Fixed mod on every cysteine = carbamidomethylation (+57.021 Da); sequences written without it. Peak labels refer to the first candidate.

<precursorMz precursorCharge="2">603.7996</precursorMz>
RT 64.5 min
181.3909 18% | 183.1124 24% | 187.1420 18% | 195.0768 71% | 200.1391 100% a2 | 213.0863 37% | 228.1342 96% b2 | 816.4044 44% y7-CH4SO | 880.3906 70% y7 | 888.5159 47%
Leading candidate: NLVANM(+15.99)LQCK
Probability correct: 0.60
Close rivals: another sequence or form 0.40
Neutral mass: 1205.585 Da

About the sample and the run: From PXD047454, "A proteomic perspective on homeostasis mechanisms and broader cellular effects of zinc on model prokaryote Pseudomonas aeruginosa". Derived from Pseudomonas aeruginosa PAO1. The enzyme used for digestion was trypsin. The spectra were recorded on Q Exactive.